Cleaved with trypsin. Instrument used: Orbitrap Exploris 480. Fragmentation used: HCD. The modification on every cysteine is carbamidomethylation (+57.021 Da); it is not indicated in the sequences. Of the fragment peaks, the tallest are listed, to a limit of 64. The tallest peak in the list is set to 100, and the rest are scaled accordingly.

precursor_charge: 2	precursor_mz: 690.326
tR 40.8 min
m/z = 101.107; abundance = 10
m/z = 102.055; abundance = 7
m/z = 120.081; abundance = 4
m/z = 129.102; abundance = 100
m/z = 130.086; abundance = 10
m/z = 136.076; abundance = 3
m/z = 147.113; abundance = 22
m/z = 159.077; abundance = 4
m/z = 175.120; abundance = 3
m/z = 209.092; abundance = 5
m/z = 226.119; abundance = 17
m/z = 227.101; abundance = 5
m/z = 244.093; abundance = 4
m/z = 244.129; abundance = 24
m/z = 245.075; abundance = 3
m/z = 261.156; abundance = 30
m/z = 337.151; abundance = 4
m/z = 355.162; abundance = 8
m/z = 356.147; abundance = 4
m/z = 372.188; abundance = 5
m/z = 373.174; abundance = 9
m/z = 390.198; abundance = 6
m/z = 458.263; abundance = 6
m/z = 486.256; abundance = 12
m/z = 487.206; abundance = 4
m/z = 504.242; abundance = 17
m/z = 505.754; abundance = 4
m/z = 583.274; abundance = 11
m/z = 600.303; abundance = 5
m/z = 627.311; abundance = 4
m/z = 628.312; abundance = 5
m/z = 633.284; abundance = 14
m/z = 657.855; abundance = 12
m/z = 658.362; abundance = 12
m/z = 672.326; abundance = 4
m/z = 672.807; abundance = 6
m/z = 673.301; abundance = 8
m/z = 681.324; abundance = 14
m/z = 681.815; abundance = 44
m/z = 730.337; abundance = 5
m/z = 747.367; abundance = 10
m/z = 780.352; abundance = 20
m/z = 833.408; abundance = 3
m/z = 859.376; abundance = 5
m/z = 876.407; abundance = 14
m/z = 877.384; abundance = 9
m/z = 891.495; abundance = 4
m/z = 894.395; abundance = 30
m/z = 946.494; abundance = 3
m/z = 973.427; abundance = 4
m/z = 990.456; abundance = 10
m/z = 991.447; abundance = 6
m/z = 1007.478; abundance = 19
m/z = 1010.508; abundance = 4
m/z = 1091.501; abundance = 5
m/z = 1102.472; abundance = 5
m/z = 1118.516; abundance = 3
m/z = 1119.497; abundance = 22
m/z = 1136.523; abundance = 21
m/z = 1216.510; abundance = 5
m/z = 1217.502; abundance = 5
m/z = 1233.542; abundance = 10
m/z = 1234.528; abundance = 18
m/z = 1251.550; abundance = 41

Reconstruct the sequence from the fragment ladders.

Precursor m/z 690.326 at 2+ works out to 1378.637 Da neutral mass.

y ladder as read from the C-terminus, with water plus a proton (19.018) as the base:
y1 147.113: +128.095 = K
y2 261.156: +114.043 = N
y3 390.198: +129.042 = E
y4 504.242: +114.044 = N
y5 633.284: +129.042 = E
y6 780.352: +147.068 = F
y7 894.395: +114.043 = N
y8 1007.478: +113.083 = L/I
y9 1136.523: +129.045 = E
y10 1251.550: +115.027 = D
Step from the last y ion to MH+: 128.09 = K

b ions, from the N-terminus, starting at a proton (1.007):
b2 244.129: +243.122 = possibly D + K, or R + S
b3 373.174: +129.045 = E
b4 486.256: +113.082 = L/I
b5 600.303: +114.047 = N
b6 747.367: +147.064 = F
b7 876.407: +129.040 = E
b8 990.456: +114.049 = N
b9 1119.497: +129.041 = E
b10 1233.542: +114.045 = N
What remains between the final b ion and the whole peptide (MH+, less water)? 128.09 = K

So the match is KDELNFENENK, and its mass works out to 1378.636 Da. Caveat: nothing in these steps tells L from I.

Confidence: 0.99
Annotated peaks:
ion	m/z
a1+	101.107
imm(E)	102.055
imm(F)	120.081
y1-H2O+	129.102
y1-NH3+	130.086
y1+	147.113
b2-H2O+	226.119
b2-NH3+	227.101
int EN	244.093
b2+	244.129
int DE	245.075
y2+	261.156
b3-H2O+	355.162
b3-NH3+	356.147
y3-H2O+	372.188
b3+	373.174
y3+	390.198
a4+	458.263
b4+	486.256
y4+	504.242
b5-NH3+	583.274
b5+	600.303
y5+	633.284
precursor-H2O++	681.324
precursor-NH3++	681.815
b6-NH3+	730.337
b6+	747.367
y6+	780.352
b7-NH3+	859.376
b7+	876.407
y7+	894.395
b8-NH3+	973.427
b8+	990.456
y8+	1007.478
a9+	1091.501
b9-NH3+	1102.472
y9-H2O+	1118.516
b9+	1119.497
y9+	1136.523
b10-NH3+	1216.510
b10+	1233.542
y10-NH3+	1234.528
y10+	1251.550